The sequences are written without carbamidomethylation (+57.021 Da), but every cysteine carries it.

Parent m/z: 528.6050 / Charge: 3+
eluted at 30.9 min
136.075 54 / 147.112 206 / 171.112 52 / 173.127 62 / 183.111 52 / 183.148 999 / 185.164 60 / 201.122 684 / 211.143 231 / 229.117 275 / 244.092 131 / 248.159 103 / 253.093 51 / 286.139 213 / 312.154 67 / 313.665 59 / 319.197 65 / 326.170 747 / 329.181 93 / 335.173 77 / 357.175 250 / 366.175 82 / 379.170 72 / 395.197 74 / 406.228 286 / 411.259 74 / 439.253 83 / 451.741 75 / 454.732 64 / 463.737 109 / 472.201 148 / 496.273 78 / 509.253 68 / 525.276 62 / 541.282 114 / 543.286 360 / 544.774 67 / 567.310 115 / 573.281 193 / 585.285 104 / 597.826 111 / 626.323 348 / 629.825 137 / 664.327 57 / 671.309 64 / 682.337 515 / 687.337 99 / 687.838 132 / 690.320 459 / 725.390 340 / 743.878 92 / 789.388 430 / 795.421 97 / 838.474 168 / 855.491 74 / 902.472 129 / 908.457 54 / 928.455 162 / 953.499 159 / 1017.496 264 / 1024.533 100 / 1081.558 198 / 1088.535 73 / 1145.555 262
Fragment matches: {"y1": 147.112, "y2": 248.159, "y3": 319.197, "y4": 406.228, "y5": 543.286, "y6": 690.320, "y7": 789.388, "y7++": 395.197, "y8": 902.472, "y8++": 451.741, "y9": 1017.496, "y9++": 509.253, "y10": 1088.535, "y10++": 544.774, "y11": 1145.555, "y11++": 573.281, "y12++": 629.825, "y13++": 687.337, "y14++": 743.878, "b2": 211.143, "b3": 326.170, "b4": 439.253, "b5": 496.273, "b6": 567.310, "b7": 682.337, "b8": 795.421, "y5-H2O": 525.276, "y6-CH4SO": 626.323, "y7-CH4SO": 725.390, "y8-CH4SO": 838.474, "y9-CH4SO": 953.499, "y10-CH4SO": 1024.533, "y11-CH4SO": 1081.558, "y11-CH4SO++": 541.282, "y12-CH4SO++": 597.826, "b7-H2O": 664.327, "a2": 183.148, "a4": 411.259, "internal LG": 171.112, "internal LD-CO": 201.122, "internal LD": 229.117, "internal GAD": 244.092, "internal DLG": 286.139, "internal DLGA": 357.175, "y13++ 13C": 687.838}
ID: PLDLGADIVM[+15.9949]HSATK
Certainty: almost certain
Could also be: nothing close
PTMs: oxidation on M10; Elemental formula: C68H114N18O23S; Mass error: -5.9 ppm; Intensity explained: 87%; Bonds covered: 14 of 14; Protein: Cystathionine gamma-lyase (Fjoh_0710, A5FM18); Position in protein: 182-196; Protein's organism: Flavobacterium johnsoniae; Residues whose order the peaks leave open: none

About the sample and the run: The analysed material came from Flavobacterium johnsoniae UW101. The sample: strain: UW101; material: soluble fraction; extract: SDS-PAGE gel bands, trypsin digest. Proteolysis was carried out with trypsin. Data were collected on Orbitrap Fusion Lumos.